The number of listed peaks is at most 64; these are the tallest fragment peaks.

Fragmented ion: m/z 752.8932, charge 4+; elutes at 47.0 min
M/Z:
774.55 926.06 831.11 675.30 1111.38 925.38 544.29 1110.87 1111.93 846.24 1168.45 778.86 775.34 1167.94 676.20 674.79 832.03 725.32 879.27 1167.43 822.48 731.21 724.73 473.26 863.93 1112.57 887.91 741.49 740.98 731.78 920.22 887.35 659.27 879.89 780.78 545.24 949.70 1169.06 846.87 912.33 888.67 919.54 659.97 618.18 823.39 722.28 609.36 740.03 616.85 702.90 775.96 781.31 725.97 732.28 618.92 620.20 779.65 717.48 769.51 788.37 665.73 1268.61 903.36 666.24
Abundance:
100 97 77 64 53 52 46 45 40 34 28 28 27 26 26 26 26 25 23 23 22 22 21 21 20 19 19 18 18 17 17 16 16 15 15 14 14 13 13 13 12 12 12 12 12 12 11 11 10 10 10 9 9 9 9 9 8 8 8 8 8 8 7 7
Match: RFEIEYQGDPELQPIRSYEIASLVR (good)
Mods: none; Molecular formula: C135H210N36O42; Intensity explained: 15%; Bonds covered: 5 of 24; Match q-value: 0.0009; Protein: Sphingomyelin phosphodiesterase 4 (SMPD4, Q9NXE4); Protein positions: 721-745; Measured neutral mass: 3007.544 Da
Annotation: b5 = 675.30 | b18²⁺ = 1111.38 | b21³⁺ = 846.24 | b5 13C = 676.20 | y15²⁺ = 887.35 | y12²⁺ = 702.90 | y7-H2O = 769.51 | b21²⁺ = 1268.61

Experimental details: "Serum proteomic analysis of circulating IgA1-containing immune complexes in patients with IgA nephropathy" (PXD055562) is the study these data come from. Biological source: Homo sapiens. The proteins underwent trypsin digestion. For these measurements the instrument was LTQ Orbitrap Velos. Expect fragment mass errors of up to 0.5 m/z.